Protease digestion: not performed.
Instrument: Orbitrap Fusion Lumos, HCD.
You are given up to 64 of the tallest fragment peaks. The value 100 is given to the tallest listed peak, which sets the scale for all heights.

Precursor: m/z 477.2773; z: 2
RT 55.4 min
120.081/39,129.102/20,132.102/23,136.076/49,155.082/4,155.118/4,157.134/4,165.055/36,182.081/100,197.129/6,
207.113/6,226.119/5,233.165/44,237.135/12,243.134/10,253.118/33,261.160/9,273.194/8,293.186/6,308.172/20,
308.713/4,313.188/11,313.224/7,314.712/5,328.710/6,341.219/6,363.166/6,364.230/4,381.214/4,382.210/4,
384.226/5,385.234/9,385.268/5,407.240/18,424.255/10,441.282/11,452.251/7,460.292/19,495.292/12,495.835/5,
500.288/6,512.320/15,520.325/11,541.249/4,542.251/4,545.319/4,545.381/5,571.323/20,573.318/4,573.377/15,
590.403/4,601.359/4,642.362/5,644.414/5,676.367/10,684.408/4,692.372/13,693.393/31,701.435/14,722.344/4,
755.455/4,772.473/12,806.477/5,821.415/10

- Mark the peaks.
  182.081 (y1), 253.118 (y2), 693.393 (y6), 806.477 (y7), 261.160 (b2), 460.292 (b4), 573.377 (b5), 701.435 (b6), 772.473 (b7), 363.166 (y3-H2O), 676.367 (y6-NH3), 684.408 (b6-NH3), 233.165 (a2), 545.381 (a5), 313.188 (internal AIQ), 313.224 (internal IKA), 384.226 (internal AIQA), 441.282 (internal KAIQ), 120.081 (immonium F), 136.076 (immonium Y)

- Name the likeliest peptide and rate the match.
  FIKAIQAY
Match probability: 0.99

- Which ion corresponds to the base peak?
  Assignment for m/z 182.081: y1, i.e. the last residue (Y), charge 1+.

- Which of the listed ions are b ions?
  b2, b4, b5, b6 and b7.

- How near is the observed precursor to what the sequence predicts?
  Error +1.9 ppm vs. calculated m/z 477.2764.

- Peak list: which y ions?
  y1, y2, y6 and y7.